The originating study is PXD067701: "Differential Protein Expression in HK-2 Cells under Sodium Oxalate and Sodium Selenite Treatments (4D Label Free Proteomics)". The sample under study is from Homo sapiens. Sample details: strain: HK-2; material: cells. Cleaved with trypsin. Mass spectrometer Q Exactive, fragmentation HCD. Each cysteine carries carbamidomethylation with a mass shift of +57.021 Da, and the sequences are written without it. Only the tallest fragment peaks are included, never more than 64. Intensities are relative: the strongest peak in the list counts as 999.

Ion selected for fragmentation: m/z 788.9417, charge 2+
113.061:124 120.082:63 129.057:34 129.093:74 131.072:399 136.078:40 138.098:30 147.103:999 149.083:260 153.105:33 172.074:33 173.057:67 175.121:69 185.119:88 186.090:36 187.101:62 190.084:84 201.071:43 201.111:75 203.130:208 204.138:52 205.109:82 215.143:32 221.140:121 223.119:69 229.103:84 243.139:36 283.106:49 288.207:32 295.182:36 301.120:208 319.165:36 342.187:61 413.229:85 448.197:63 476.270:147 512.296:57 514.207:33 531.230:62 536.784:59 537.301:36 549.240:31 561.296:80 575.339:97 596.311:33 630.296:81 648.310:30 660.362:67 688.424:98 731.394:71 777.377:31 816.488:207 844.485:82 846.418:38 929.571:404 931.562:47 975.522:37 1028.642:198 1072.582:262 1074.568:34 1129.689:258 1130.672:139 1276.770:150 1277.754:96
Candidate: DGQFTVIQLVGMLR
Posterior probability: 0.99
Modified residues: none
Bonds covered: 11 of 13
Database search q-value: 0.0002
Precursor neutral mass: 1575.869 Da
Fragment ions:
imm(F): 120.082
b2: 173.057
y1: 175.121
b3-H2O: 283.106
y2: 288.207
b3: 301.120
b4: 448.197
y4: 476.270
b5-H2O: 531.230
b5: 549.240
y5: 575.339
b6-H2O: 630.296
b6: 648.310
y6: 688.424
y7: 816.488
y8: 929.571
y9: 1028.642
y10: 1129.689
y11: 1276.770